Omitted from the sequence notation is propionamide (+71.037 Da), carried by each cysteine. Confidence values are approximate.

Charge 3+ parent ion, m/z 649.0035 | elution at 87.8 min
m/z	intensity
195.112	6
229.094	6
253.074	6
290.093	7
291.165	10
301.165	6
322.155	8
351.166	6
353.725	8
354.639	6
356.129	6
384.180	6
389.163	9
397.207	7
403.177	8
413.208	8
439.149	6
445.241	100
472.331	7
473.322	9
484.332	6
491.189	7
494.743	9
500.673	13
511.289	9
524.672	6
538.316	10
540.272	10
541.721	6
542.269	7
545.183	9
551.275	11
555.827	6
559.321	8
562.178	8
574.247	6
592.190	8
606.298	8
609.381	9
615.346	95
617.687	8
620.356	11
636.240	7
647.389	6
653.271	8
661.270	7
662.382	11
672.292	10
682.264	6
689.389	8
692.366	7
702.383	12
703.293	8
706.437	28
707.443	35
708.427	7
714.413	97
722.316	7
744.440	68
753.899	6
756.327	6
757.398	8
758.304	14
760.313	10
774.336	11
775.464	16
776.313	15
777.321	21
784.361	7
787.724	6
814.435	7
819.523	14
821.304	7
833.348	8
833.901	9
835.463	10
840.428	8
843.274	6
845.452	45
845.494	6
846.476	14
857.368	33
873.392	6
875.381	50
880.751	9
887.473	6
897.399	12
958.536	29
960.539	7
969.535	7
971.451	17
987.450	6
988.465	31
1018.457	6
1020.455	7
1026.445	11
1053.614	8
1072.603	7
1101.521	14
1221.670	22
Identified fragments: 484.332: y4 | 647.389: y5 | 744.440: y6 | 845.494: y7 | 1072.603: y9 | 760.313: b7 | 873.392: b8 | 987.450: b9
Leading candidate: NQDDSSLLNLTPYPLVR
Estimated confidence: 90%
Other candidates: none in contention
Modified residues: none
Elemental formula: C85H137N23O29
Calculated monoisotopic mass: 1943.9953 Da
Precursor error: -3.4 ppm
Share of listed intensity explained: 8%
Protein match: Regulator of G-protein signaling 7-binding protein (RGS7BP, Q6MZT1)
Organism: Homo sapiens
Neutral mass: 1943.989 Da
Order not shown by the fragments: N1-L7, P14-R17

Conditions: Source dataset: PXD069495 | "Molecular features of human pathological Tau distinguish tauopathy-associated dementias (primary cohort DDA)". Taxon: Homo sapiens. Recorded for this sample: material: cerebral cortex; clinical group: chronic traumatic encephalopathy; extract: sarkosyl-insoluble fraction. Proteins were cut into peptides with trypsin. Instrument for these spectra: timsTOF Pro.